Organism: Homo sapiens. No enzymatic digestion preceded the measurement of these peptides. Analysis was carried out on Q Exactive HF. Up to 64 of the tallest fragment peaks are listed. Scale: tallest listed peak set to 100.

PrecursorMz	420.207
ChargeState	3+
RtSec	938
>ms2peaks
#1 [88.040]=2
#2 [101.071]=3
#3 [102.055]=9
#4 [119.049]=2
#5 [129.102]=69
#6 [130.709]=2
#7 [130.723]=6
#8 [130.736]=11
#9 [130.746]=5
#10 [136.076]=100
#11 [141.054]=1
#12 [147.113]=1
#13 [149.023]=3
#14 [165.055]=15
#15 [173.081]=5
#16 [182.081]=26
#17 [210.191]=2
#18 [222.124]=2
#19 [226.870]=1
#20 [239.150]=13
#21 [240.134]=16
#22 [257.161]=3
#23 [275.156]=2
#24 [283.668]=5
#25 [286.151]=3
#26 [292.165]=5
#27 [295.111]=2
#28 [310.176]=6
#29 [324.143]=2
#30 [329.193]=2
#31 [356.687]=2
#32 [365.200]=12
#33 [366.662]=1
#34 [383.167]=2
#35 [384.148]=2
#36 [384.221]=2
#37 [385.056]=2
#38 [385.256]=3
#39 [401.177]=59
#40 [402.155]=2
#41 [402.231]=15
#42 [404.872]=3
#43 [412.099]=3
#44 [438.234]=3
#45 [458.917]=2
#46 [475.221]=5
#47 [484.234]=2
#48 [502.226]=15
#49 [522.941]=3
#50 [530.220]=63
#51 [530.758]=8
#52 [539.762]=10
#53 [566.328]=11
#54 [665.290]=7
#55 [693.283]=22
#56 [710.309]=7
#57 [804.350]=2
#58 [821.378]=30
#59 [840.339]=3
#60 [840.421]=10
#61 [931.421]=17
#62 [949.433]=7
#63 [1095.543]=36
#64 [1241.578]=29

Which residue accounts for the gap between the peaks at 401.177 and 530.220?
Between the peaks lies a gap of 129.043, matching glutamate (E), for which the residue mass is 129.043.

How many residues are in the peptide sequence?
9 residues long.

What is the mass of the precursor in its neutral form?
That works out to 1257.599 Da: (m/z − 1.00728) × 3.

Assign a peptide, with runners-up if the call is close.
REDEYKQKY
Reliability: 99%

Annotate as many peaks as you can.
imm D 88.04
imm Q 101.07
imm E 102.06
imm Y 136.08
y1 182.08
int(KQ) 257.16
y4-NH3++ 275.16
y4++ 283.67
b2 286.15
y2-H2O 292.17
y2 310.18
y5-NH3++ 356.69
y5++ 365.20
b3-H2O 383.17
b3-NH3 384.15
int(KQK) 385.26
b3 401.18
y3 438.23
b7++ 475.22
a4 502.23
b4 530.22
b8-NH3++ 530.76
y4 566.33
a5 665.29
b5 693.28
b6-NH3 804.35
b6 821.38
y6-H2O 840.42
b7-H2O 931.42
b7 949.43

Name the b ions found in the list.
b2, b3, b4, b5, b6 and b7.

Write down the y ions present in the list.
y1, y2, y3, y4 and y5.